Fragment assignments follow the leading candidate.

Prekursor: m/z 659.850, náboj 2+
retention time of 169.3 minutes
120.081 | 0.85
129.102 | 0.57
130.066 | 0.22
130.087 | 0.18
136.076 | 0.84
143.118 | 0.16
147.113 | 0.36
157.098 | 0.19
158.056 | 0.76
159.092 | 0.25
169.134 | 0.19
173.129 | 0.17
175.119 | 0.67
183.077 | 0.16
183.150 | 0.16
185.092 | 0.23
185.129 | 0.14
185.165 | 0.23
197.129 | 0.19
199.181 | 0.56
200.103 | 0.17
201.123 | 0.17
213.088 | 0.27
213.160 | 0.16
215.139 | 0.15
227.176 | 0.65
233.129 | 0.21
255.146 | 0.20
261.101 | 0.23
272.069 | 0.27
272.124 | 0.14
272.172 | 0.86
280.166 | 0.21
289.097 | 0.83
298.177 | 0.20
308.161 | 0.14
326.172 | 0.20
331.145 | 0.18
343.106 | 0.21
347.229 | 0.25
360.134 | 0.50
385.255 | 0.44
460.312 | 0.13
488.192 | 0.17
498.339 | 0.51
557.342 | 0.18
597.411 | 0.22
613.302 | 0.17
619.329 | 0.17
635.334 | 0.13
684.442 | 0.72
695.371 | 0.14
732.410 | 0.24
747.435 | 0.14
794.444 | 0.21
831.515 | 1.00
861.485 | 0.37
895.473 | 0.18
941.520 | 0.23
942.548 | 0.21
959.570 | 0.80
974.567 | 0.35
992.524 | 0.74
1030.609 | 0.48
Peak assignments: y1 +R 175.119, y2 +P 272.172, y3 +L 385.255, y4 +L 498.339, y5 +V 597.411, y6 +S 684.442, y7 +F 831.515, y8 +Q 959.570, y9 +A 1030.609, b1 +[+43.0058]-N 158.056, b2 +M 289.097, b3 +A 360.134, b4 +Q 488.192, y2-NH3 255.146, y8-NH3 942.548, b2-NH3 272.069, b3-NH3 343.106, a2 261.101, VL-CO internal 185.165, LL-CO internal 199.181, AQ internal 200.103, VL internal 213.160, LL internal 227.176, MAQ internal 331.145, immonium F 120.081
Best match: [+43.0058]-NMAQFSVLLPR
Chance of being right: 99%
Molecular formula: C58H95N17O16S
Monoisotopic mass: 1317.6863 Da
Backbone bonds with an ion: 10 of 10
Protein match: S-methyl-5'-thioadenosine phosphorylase (MTAP, Q13126)
Organism: Homo sapiens
Neutral mass: 1317.685 Da

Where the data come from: The origin of the sample is Homo sapiens. Proteins were subjected to digestion with trypsin. Frag. method: HCD.